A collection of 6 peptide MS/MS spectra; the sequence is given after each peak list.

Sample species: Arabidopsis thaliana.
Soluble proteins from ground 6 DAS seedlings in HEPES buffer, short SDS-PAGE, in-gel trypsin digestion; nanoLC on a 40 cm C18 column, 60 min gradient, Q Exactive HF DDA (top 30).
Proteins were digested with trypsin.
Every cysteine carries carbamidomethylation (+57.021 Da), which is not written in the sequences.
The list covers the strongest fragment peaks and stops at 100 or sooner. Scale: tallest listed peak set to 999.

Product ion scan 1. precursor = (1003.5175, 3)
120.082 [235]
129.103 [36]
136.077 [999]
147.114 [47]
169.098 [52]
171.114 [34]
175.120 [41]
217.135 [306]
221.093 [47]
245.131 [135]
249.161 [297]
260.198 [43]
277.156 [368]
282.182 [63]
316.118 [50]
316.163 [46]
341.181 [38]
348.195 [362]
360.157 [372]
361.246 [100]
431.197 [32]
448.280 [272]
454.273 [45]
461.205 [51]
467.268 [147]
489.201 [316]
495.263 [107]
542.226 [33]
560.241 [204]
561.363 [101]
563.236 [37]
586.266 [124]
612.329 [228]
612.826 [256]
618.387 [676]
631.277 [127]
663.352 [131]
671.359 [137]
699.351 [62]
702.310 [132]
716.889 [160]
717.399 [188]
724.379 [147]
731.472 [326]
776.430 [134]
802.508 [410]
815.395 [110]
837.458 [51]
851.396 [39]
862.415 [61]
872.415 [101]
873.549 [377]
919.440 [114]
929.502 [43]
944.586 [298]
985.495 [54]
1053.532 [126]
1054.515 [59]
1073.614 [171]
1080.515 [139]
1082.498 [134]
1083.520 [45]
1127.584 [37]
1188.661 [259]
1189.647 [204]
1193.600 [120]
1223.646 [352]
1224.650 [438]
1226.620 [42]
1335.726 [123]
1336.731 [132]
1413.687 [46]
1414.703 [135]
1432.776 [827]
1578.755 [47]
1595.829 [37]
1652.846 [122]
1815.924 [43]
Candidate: YIAFPAISCGIYGYPFDEAAAIGISTIK
Conf.: 0.99
Calculated monoisotopic mass: 3007.5041 Da
Bond coverage: 23 of 27
Assignments: 136.08 = imm. Y | 1432.78 = y14 | 618.39 = y6 | 802.51 = y8 | 873.55 = y9 | 360.16 = internal-PFD | 277.16 = b2 | 348.20 = b3 | 731.47 = y7 | 489.20 = internal-PFDE | 217.14 = internal-FP-CO | 944.59 = y10 | 249.16 = a2 | 448.28 = y4 | 1188.66 = y12 | 120.08 = imm. F | 560.24 = internal-PFDEA | 1073.61 = y11 | 716.89 = y14²⁺ | 467.27 = a4 | 1080.52 = b10 | 1414.70 = y27-NH3²⁺ | 245.13 = internal-FP | 776.43 = b7 | 1336.73 = y13 isotope | 663.35 = b6 | 631.28 = internal-PFDEAA | 586.27 = internal-PAISCG | 1335.73 = y13 | 1652.85 = y16 | 1193.60 = b11 | 495.26 = b4 | 561.36 = y5 | 361.25 = y3 | 282.18 = internal-PAI | 169.10 = internal-PA | 316.12 = internal-DEA | 221.09 = internal-YG | 147.11 = y1 | 1413.69 = b13 | 260.20 = y2 | 1815.92 = y17 | 1595.83 = y15 | 129.10 = y1-H2O | 171.11 = internal-GI

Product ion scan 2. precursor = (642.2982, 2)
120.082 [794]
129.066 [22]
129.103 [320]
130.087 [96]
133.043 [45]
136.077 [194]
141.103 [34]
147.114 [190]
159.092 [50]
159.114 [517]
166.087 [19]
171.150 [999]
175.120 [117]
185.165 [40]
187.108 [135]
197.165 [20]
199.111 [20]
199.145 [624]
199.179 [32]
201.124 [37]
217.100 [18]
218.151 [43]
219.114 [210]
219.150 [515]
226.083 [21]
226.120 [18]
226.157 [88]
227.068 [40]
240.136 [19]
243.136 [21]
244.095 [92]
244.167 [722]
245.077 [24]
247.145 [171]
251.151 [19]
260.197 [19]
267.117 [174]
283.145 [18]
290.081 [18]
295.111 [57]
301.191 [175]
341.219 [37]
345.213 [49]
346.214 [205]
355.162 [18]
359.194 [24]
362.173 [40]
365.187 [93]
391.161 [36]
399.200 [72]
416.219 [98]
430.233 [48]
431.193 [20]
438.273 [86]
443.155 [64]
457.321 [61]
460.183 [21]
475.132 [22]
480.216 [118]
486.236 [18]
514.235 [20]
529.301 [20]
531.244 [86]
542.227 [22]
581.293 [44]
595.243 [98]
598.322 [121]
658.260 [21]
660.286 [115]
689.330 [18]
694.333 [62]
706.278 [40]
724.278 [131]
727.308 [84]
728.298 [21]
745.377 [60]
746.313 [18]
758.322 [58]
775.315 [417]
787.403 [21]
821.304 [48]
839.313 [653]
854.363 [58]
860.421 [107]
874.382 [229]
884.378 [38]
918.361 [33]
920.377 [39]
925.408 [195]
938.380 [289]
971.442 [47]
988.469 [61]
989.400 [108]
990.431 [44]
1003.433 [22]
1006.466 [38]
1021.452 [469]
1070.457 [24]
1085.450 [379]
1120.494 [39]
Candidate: VVFVDEDDM(+15.99)AK
Conf.: 0.99
Calculated monoisotopic mass: 1282.5751 Da
Bond coverage: 9 of 10
Assignments: 171.15 = a2 | 120.08 = imm. F | 839.31 = y7 | 199.15 = b2 | 1021.45 = y9-CH4SO | 775.32 = y7-CH4SO | 1085.45 = y9 | 129.10 = y1-H2O | 938.38 = y8 | 874.38 = y8-CH4SO | 346.21 = b3 | 147.11 = y1 | 301.19 = y3-CH4SO | 724.28 = y6 | 480.22 = y4 | 660.29 = y6-CH4SO | 416.22 = y4-CH4SO | 595.24 = y5 | 130.09 = y1-NH3 | 365.19 = y3 | 531.24 = y5-CH4SO | 821.30 = y7-H2O | 218.15 = y2 | 362.17 = internal-FVD | 706.28 = y6-H2O | 920.38 = y8-H2O | 201.12 = y2-NH3 | 475.13 = internal-DEDD

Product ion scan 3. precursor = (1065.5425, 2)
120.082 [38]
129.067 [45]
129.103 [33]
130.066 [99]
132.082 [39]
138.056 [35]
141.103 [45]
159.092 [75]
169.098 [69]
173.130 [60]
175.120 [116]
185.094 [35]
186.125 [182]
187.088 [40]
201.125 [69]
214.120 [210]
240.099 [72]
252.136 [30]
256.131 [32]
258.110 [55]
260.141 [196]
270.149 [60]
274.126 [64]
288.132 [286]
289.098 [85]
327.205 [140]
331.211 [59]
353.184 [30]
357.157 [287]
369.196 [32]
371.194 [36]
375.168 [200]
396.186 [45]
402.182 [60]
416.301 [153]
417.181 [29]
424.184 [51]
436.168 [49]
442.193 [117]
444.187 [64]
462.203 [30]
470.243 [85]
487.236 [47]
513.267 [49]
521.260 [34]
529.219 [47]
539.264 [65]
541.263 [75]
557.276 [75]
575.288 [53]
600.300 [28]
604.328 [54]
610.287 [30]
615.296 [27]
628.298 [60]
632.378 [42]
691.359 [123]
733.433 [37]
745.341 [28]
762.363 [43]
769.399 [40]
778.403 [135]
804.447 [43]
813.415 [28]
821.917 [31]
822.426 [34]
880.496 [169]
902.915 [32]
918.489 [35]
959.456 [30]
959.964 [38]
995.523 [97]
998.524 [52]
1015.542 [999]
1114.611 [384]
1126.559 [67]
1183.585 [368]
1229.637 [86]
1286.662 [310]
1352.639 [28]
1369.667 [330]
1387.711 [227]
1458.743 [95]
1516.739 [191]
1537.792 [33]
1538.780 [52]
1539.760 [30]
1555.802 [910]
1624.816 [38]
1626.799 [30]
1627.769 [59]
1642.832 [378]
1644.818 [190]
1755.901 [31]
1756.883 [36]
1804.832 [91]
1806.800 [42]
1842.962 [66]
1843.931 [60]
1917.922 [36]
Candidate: TWSISPATGDVPNLSCLGVR
Conf.: 0.99
Calculated monoisotopic mass: 2129.0575 Da
Bond coverage: 16 of 19
Assignments: 1015.54 = y9 | 1555.80 = y15 | 1114.61 = y10 | 1642.83 = y16 | 1286.66 = y12 | 357.16 = b3-H2O | 1387.71 = y13 | 375.17 = b3 | 260.14 = a2 | 778.40 = y15²⁺ | 691.36 = y6 | 442.19 = internal-PATGD | 175.12 = y1 | 1458.74 = y14 | 1229.64 = y11 | 470.24 = b4-H2O | 557.28 = b5-H2O | 541.26 = internal-PATGDV | 159.09 = imm. W | 201.13 = internal-SI | 169.10 = internal-PA | 1842.96 = y18 | 274.13 = internal-CL | 270.15 = internal-PAT | 173.13 = internal-SI-CO | 331.21 = y3 | 604.33 = y5 | 575.29 = b5 | 998.52 = y9-NH3 | 1538.78 = y15-NH3 | 141.10 = internal-PA-CO | 804.45 = y7 | 769.40 = y15-H2O²⁺ | 1624.82 = y16-H2O | 185.09 = internal-SP | 918.49 = y8 | 822.43 = y16²⁺ isotope | 1537.79 = y15-H2O | 256.13 = internal-SPA | 821.92 = y16²⁺ | 1755.90 = y17 | 252.14 = internal-PAT-H2O

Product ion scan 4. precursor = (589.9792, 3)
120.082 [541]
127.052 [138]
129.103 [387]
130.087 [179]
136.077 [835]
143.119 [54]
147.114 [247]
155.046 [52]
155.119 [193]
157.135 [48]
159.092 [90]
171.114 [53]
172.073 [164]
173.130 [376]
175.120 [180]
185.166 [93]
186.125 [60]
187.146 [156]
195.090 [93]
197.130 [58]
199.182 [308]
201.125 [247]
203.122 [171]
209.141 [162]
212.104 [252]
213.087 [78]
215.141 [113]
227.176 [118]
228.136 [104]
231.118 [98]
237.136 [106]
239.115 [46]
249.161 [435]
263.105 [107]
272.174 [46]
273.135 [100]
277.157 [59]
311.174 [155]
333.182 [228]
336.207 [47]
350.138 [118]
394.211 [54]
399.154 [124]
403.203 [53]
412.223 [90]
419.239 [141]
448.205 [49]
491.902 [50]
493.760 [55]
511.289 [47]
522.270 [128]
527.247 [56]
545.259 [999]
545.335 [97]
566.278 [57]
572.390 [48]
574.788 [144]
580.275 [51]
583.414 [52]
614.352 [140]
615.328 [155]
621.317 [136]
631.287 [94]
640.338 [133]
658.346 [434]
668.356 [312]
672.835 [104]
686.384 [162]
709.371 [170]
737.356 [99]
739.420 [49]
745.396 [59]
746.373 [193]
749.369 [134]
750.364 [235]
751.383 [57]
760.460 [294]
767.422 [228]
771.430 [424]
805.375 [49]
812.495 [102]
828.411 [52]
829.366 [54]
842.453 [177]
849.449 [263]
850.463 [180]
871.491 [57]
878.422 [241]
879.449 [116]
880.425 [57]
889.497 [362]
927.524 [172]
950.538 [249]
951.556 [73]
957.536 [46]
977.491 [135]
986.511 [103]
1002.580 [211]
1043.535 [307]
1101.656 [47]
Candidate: GNPNVTVESVILPDGEK
Conf.: 0.99
Calculated monoisotopic mass: 1766.9050 Da
Bond coverage: 8 of 16
Assignments: 545.26 = y5 | 658.35 = y6 | 771.43 = y7 | 129.10 = y1-H2O | 147.11 = y1 | 333.18 = y3 | 130.09 = y1-NH3 | 172.07 = b2 | 640.34 = y6-H2O | 273.14 = y5²⁺ | 880.43 = b9-H2O | 527.25 = y5-H2O | 155.05 = b2-NH3 | 448.21 = y4 | 957.54 = y9

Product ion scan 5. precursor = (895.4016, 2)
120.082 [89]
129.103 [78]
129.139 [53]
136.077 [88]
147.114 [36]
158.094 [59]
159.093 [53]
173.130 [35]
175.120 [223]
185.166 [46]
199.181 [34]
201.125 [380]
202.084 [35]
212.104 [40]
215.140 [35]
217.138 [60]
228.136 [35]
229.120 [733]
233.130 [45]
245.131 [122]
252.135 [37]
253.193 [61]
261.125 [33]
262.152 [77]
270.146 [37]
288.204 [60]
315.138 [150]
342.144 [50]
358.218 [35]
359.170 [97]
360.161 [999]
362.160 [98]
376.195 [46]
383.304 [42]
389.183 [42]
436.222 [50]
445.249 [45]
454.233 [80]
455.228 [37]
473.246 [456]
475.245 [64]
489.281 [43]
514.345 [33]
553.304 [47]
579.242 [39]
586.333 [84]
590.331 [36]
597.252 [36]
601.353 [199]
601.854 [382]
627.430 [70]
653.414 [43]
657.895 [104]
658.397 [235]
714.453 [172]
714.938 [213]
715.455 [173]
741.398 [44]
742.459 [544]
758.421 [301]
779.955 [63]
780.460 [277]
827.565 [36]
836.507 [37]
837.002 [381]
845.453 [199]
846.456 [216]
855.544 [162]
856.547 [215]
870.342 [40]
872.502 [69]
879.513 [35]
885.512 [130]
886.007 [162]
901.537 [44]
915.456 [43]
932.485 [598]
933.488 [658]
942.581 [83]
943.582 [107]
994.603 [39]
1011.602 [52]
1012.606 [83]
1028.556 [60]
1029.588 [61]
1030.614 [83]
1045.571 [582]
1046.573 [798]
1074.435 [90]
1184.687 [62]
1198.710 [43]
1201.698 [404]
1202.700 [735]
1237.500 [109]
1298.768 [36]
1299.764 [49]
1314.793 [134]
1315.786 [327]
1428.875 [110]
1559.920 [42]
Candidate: (-17.03)-QLTQVYGFYDECQR
Conf.: 0.90
Calculated monoisotopic mass: 1788.7777 Da
Bond coverage: 5 of 13
Assignments: 175.12 = y1 | 1237.50 = y9 | 1074.44 = y8 | 120.08 = imm. F | 136.08 = imm. Y | 454.23 = b4 | 158.09 = y1-NH3 | 436.22 = b4-H2O | 553.30 = b5 | 870.34 = y6

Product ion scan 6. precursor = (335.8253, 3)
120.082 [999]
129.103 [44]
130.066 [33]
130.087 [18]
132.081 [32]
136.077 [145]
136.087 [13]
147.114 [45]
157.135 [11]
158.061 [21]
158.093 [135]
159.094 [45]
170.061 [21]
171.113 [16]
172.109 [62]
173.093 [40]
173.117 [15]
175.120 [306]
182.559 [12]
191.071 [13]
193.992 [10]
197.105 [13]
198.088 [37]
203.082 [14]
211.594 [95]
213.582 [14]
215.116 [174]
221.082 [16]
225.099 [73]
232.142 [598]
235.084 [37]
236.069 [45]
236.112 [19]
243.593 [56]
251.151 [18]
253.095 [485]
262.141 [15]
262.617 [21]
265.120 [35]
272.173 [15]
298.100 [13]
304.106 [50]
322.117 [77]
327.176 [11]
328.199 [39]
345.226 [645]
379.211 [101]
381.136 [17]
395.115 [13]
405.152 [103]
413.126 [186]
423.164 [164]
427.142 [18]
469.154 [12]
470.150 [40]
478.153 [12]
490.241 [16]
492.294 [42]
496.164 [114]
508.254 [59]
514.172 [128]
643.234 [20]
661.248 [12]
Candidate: DHCTFIGR
Conf.: 0.99
Calculated monoisotopic mass: 1004.4498 Da
Bond coverage: 6 of 7
Assignments: 120.08 = imm. F | 345.23 = y3 | 232.14 = y2 | 253.10 = b2 | 175.12 = y1 | 413.13 = b3 | 215.12 = y2-NH3 | 158.09 = y1-NH3 | 514.17 = b4 | 496.16 = b4-H2O | 322.12 = b5-H2O²⁺ | 225.10 = a2 | 492.29 = y4 | 328.20 = y3-NH3 | 235.08 = b2-H2O | 643.23 = b5-H2O | 171.11 = internal-IG | 173.12 = y3²⁺ | 395.12 = b3-H2O | 298.10 = internal-HC | 661.25 = b5